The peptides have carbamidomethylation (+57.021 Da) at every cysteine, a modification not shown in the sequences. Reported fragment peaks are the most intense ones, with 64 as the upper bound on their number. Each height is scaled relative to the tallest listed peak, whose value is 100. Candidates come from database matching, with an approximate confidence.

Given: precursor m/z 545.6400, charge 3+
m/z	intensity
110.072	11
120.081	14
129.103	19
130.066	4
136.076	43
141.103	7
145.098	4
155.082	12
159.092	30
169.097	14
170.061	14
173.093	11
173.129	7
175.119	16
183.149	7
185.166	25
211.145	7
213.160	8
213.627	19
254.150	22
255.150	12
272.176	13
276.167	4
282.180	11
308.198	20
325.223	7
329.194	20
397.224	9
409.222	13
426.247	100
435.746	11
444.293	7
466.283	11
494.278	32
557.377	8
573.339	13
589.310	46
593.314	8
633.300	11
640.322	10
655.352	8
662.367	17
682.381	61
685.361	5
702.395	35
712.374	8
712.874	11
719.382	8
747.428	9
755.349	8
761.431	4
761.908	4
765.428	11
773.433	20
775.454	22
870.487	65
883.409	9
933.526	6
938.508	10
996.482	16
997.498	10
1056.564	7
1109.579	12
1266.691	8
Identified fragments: 136.08: Y immonium, 141.10: internal PA-28, 145.10: a2, 155.08: b2-18, 159.09: W immonium, 169.10: internal PA, 173.09: b2, 175.12: y1, 183.15: internal PL-28, 211.15: internal PL, 213.63: y4(2+), 254.15: b3-18, 282.18: internal PAL, 308.20: internal PPL, 329.19: y3, 397.22: internal PLW, 409.22: y4-17, 426.25: y4, 435.75: y8(2+), 494.28: internal PPLW, 589.31: y5, 662.37: internal PPLWPA, 682.38: y12(2+), 702.40: y6, 765.43: b7, 773.43: y7, 870.49: y8, 933.53: b9, 1056.56: y9, 1266.69: y11
Ranked matches:
1) ATVPPLWPALYPPGR - very high, 99%
Modifications: none
Molecular formula: C80H119N19O18
Theoretical neutral mass: 1633.8980 Da
Mass error: +0.1 ppm
Explained intensity: 66%
Bonds covered: 11 of 14
Taxon: Homo sapiens

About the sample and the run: Taxon: Homo sapiens. Proteolytic enzyme: trypsin. Fragment ions were generated by HCD.